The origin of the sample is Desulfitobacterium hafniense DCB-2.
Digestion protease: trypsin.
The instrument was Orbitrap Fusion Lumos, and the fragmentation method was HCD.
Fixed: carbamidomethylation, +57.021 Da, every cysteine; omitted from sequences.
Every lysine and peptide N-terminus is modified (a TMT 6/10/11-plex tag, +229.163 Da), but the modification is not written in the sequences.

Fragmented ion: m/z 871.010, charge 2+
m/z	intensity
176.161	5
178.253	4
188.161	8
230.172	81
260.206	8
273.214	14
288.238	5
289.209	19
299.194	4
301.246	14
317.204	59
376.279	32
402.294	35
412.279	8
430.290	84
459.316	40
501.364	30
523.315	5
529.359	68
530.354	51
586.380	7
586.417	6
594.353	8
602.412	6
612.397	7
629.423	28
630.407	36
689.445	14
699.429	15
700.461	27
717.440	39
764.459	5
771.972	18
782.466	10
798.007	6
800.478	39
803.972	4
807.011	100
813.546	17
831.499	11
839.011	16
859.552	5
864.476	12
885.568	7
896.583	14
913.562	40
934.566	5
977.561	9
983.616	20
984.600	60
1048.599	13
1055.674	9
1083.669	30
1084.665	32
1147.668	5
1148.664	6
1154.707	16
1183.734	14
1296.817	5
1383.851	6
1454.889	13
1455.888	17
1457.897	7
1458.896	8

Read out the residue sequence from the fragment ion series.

The precursor's neutral mass is 1740.005 Da, given m/z 871.010 and charge 2+.

In the y series, reading runs from the C-terminus and begins at water plus a proton (19.018):
y1 376.279: +357.261 = K(+229.16)
y2 523.315: +147.036 = M(+15.99)
y3 594.353: +71.038 = A
y5 764.459: +170.106 = a gap, perhaps A + V, or G + L/I
Delta mass, final y ion to intact peptide (MH+): 976.55 = a stretch that the mass alone does not identify

With a proton (1.007) as the starting point, the b ladder from the N-terminus reads:
b1 317.204: +316.197 = S with the terminal +229.16
b2 430.290: +113.086 = L/I
b3 529.359: +99.069 = V
b4 630.407: +101.048 = T
b5 717.440: +87.033 = S
b6 864.476: +147.036 = M(+15.99)
b7 977.561: +113.085 = L/I
b8 1048.599: +71.038 = A
b9 1147.668: +99.069 = V
From the final b ion to the full peptide (MH+, water subtracted): 575.33 = a stretch that the mass alone does not identify

Matched peptide: SLVTSM(ox)LAVAM(ox)K. Calculated mass: 1739.993 Da. Telling L from I takes more than these masses.

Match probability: 0.90
Other contenders: SLVTSM(ox)LAVSMK, 0.10
Peak labels (best match):
intact tag	230.172
a1	289.209
b1	317.204
y1	376.279
a2	402.294
b2-H2O	412.279
b2	430.290
y2-CH4SO	459.316
a3	501.364
y2	523.315
b3	529.359
y3-CH4SO	530.354
y3	594.353
a4	602.412
b4-H2O	612.397
y4-CH4SO	629.423
b4	630.407
a5	689.445
b5-H2O	699.429
y5-CH4SO	700.461
b5	717.440
y5	764.459
b6-CH4SO	800.478
y6-CH4SO	813.546
p-CH4SO(2+)	839.011
b6	864.476
b7-CH4SO	913.562
b7	977.561
b8-CH4SO	984.600
b8	1048.599
b9-CH4SO	1083.669
b9-CH4SO+i	1084.665
b9	1147.668
y9-CH4SO	1148.664
b10-CH4SO	1154.707